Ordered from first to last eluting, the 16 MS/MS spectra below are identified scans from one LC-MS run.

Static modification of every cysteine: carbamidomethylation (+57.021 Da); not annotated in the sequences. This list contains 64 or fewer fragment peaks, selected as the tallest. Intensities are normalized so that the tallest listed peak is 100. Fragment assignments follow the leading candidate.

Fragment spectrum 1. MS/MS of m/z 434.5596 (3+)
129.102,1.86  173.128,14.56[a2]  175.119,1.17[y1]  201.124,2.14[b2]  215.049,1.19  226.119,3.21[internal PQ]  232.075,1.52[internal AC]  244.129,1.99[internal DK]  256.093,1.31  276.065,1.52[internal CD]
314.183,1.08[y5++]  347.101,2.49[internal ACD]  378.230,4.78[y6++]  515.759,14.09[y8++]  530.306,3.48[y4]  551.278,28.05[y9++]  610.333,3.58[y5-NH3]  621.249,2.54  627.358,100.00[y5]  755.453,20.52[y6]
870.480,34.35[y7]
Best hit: SIACDKPQQVR
Estimated confidence: almost certain
Cleavages seen: 7 of 10
Termini: one end was not made by the enzyme

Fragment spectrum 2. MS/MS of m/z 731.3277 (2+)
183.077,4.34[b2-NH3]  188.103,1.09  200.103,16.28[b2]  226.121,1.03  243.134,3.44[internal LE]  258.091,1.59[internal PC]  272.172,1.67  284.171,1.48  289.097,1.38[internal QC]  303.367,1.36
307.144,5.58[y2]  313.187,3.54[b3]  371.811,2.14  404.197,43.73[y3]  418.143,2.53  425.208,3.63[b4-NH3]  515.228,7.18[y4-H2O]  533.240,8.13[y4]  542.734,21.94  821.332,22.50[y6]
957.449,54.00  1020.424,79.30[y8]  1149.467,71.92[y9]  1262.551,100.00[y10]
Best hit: AQLEAQCQEPCK
Estimated confidence: almost certain
Cleavages seen: 7 of 11
Termini: one end was not made by the enzyme

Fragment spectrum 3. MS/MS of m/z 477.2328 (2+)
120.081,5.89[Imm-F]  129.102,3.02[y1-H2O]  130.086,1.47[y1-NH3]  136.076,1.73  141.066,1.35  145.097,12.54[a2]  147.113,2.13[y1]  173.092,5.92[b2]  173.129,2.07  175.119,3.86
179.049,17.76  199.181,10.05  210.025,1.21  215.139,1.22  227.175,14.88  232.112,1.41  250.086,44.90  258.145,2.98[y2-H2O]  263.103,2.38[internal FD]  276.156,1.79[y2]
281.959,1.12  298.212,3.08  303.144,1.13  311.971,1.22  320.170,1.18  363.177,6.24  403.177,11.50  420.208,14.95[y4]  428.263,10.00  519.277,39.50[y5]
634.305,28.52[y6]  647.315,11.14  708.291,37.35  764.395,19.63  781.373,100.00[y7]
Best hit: TAFDVGSEK
Estimated confidence: almost certain
Cleavages seen: 6 of 8
Termini: one end was not made by the enzyme

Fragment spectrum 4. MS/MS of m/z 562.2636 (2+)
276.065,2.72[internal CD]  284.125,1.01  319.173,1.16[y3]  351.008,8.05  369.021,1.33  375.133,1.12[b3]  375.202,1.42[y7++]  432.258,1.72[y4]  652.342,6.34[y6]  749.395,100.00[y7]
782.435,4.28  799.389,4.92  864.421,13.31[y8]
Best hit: VCDPGYIGSR
Estimated confidence: almost certain
Cleavages seen: 5 of 9
Termini: one end was not made by the enzyme

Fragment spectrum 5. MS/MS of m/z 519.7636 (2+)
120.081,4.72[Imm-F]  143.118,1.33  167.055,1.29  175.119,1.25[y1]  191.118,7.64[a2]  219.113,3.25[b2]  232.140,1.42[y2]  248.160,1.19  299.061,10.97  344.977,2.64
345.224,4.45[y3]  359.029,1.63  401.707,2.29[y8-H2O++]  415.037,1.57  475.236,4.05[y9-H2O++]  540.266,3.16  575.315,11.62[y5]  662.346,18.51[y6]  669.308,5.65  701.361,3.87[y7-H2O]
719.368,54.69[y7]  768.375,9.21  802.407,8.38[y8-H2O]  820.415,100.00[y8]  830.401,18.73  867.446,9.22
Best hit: AFTGSTEIGR
Estimated confidence: almost certain
Cleavages seen: 7 of 9
Termini: one end was not made by the enzyme

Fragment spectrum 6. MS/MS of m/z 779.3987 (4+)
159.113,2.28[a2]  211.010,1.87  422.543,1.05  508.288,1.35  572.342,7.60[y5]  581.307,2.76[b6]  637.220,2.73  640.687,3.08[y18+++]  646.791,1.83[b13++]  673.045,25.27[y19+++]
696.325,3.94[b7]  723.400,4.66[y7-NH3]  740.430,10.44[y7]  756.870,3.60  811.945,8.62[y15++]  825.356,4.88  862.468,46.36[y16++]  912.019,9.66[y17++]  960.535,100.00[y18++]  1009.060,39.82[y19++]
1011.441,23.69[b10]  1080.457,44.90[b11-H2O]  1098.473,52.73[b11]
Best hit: SVSAVHDEGESPPVTAQETTRPVPAPTNLK
Estimated confidence: highly likely
Cleavages seen: 10 of 29
Termini: one end was not made by the enzyme

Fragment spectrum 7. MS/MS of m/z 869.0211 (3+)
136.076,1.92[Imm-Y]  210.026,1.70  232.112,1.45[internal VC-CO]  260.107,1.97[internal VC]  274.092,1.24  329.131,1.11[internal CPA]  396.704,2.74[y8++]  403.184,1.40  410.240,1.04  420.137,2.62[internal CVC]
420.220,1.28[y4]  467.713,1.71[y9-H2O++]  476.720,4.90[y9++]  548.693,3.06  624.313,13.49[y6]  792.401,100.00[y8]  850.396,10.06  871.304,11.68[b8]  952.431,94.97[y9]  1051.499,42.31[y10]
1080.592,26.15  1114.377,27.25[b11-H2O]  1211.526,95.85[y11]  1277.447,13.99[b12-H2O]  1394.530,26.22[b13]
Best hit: GGQCHDSESSSYVCVCPAGFTGSR
Estimated confidence: highly likely
Cleavages seen: 7 of 23
Termini: one end was not made by the enzyme

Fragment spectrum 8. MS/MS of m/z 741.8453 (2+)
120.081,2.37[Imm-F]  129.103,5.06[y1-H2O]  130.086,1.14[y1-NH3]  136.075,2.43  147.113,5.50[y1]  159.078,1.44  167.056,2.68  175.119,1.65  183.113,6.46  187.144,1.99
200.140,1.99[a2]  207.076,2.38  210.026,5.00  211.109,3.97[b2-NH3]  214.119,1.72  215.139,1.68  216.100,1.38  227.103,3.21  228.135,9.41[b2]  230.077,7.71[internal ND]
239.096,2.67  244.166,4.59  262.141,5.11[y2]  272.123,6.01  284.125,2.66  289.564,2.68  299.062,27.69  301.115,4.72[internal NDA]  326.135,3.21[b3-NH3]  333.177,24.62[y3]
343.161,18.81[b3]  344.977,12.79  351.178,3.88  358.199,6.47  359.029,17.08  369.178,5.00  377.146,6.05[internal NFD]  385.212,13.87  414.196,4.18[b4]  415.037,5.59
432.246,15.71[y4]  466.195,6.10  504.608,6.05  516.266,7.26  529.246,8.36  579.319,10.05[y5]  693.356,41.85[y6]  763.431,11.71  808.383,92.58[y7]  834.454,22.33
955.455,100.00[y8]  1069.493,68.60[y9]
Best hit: LNDANFDNFVADK
Estimated confidence: almost certain
Cleavages seen: 11 of 12
Termini: one end was not made by the enzyme

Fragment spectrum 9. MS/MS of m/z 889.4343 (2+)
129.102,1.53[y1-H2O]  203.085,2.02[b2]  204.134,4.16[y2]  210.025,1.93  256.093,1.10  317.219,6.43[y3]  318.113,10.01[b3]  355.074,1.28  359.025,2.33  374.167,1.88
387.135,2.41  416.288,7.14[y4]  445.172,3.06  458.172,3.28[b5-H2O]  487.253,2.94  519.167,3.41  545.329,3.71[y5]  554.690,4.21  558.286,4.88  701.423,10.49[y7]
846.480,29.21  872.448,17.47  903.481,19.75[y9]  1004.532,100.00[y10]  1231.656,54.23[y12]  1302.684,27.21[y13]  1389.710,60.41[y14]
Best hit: AMN[Deamidated]ASANITSDGVEVLGK
Estimated confidence: highly likely
Cleavages seen: 12 of 17

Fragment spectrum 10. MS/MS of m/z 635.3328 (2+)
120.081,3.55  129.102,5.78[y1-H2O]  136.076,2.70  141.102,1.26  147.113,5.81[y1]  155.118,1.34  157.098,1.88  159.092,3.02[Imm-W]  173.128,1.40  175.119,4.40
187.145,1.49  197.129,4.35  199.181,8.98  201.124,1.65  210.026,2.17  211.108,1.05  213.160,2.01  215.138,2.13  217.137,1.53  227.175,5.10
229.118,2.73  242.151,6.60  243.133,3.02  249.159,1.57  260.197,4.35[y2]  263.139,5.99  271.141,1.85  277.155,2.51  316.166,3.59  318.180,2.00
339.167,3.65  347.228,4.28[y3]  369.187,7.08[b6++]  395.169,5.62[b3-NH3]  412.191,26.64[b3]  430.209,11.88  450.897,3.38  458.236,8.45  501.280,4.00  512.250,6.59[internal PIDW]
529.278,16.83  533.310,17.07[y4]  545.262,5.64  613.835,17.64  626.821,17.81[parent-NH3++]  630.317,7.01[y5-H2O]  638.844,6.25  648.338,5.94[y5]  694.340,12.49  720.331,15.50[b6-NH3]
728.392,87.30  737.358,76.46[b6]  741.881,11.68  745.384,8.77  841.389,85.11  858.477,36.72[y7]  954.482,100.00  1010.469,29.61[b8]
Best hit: [Carbamyl]-RPDPIDWSLK
Estimated confidence: highly likely
Cleavages seen: 6 of 9

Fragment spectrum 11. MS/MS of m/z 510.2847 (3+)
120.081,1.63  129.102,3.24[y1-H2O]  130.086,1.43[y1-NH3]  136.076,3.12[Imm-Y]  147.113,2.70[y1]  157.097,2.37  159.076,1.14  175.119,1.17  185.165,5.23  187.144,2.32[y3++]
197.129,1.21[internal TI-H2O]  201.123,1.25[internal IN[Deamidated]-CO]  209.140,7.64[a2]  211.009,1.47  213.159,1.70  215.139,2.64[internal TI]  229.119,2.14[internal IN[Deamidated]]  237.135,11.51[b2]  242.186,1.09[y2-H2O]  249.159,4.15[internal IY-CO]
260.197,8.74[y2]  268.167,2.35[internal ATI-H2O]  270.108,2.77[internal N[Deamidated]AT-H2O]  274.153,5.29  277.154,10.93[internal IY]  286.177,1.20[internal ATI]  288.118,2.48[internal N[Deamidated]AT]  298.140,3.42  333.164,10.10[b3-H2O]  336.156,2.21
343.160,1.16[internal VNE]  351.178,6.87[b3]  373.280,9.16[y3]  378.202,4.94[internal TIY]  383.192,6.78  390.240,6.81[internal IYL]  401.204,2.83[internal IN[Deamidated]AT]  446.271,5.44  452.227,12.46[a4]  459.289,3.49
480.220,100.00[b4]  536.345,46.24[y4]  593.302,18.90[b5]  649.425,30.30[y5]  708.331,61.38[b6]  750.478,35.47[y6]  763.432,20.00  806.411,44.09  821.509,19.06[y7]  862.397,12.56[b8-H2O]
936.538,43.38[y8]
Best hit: HVNEIN[Deamidated]ATIYLLK
Estimated confidence: highly likely
Cleavages seen: 11 of 12

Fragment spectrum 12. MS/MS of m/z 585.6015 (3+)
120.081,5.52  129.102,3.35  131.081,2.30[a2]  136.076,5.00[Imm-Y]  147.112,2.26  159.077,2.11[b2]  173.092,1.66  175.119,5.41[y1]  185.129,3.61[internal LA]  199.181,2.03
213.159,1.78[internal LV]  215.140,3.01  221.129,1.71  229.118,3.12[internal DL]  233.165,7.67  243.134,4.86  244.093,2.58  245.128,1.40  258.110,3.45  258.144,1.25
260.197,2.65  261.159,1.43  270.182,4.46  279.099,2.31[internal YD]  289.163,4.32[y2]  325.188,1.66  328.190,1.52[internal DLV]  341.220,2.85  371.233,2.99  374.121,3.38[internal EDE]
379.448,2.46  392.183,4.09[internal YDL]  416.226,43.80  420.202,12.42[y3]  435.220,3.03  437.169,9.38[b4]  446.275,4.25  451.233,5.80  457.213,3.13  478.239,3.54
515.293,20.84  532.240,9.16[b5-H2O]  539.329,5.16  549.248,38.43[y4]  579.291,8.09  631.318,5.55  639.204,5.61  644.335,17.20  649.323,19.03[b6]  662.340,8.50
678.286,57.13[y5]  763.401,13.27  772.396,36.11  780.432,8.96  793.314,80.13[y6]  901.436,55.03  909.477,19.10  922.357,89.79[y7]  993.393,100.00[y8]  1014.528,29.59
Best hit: SAYDLVLAEDEEMNR
Estimated confidence: almost certain
Cleavages seen: 11 of 14
Termini: one end was not made by the enzyme

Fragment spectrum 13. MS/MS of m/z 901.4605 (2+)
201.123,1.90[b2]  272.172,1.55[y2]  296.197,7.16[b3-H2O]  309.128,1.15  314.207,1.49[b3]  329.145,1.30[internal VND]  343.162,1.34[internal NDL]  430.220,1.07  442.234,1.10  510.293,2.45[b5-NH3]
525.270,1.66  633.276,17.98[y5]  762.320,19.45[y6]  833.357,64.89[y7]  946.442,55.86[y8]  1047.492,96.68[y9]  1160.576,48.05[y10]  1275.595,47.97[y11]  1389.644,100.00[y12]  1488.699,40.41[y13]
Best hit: LSIVNDLTIAESNCPR
Estimated confidence: almost certain
Cleavages seen: 11 of 15
Termini: one end was not made by the enzyme

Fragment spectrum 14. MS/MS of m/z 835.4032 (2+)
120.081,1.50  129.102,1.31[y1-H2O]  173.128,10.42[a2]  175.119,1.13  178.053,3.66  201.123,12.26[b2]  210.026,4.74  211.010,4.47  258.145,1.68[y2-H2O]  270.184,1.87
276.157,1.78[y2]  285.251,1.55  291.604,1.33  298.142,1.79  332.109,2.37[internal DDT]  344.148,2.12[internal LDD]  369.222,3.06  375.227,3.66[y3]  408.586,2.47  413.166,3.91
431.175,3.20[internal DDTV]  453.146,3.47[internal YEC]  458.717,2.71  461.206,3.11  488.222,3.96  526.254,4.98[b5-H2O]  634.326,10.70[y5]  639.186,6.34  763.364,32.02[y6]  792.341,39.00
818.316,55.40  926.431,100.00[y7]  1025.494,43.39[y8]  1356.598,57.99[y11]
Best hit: SLLDDTVYECVVEK
Estimated confidence: almost certain
Cleavages seen: 8 of 13
Termini: one end was not made by the enzyme

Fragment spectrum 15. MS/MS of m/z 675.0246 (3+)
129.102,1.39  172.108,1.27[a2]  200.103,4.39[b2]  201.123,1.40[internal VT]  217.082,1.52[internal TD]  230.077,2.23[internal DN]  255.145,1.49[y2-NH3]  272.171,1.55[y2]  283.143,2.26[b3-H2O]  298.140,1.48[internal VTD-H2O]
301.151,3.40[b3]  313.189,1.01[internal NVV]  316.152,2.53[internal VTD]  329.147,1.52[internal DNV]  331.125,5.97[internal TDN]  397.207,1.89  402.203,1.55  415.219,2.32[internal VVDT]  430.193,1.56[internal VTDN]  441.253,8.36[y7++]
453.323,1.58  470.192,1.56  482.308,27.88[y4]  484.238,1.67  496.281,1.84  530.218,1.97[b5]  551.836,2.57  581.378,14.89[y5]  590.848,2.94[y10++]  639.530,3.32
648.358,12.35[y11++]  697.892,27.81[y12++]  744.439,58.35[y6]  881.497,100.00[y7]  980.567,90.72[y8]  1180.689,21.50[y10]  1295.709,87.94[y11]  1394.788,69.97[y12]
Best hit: [Carbamyl]-GVTDNVVDTVVHYVPLPR
Estimated confidence: highly likely
Cleavages seen: 12 of 17

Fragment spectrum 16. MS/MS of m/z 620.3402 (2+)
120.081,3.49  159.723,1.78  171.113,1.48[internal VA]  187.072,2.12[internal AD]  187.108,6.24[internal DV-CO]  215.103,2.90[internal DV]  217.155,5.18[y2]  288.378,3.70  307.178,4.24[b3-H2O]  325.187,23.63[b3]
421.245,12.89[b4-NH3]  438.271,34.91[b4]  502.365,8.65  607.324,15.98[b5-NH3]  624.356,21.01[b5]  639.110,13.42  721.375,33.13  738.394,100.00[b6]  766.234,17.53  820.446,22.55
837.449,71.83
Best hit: NPILWNVADVV
Estimated confidence: almost certain
Cleavages seen: 5 of 10
Termini: one end was not made by the enzyme

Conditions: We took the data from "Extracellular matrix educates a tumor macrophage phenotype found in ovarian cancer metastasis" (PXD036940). Species: Homo sapiens. The sample was digested using trypsin. Data acquired on Q Exactive.